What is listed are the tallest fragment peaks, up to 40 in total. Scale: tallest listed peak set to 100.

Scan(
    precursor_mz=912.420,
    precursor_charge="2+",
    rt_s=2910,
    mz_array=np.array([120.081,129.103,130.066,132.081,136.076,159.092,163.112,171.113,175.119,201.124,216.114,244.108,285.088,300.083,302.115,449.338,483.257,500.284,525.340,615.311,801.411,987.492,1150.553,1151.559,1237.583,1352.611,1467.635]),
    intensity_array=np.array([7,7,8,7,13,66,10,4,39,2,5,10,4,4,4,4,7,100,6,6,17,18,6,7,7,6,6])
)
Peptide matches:
- LGWDDSYWSVDPLDR	0.99
Modified residues: none; Formula: C83H114N20O27; Matched intensity: 84%; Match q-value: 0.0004; Residues the ladder does not order: L1-G2, S9-V10, P12-D14
Peak labels: [(136.076, "Y immonium"), (159.092, "W immonium"), (171.113, "b2"), (175.119, "y1"), (216.114, "internal-GW-CO"), (244.108, "internal-GW"), (302.115, "internal-WD"), (483.257, "y4-NH3"), (500.284, "y4"), (615.311, "y5"), (801.411, "y7"), (987.492, "y8"), (1150.553, "y9"), (1151.559, "y9 13C"), (1237.583, "y10"), (1352.611, "y11"), (1467.635, "y12")]

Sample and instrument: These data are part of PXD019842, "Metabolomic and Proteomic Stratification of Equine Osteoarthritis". The material is from Equus caballus. Experimental condition: material: synovial fluid; extract: native (no depletion). Proteins were subjected to digestion with trypsin. These spectra were measured on Q Exactive.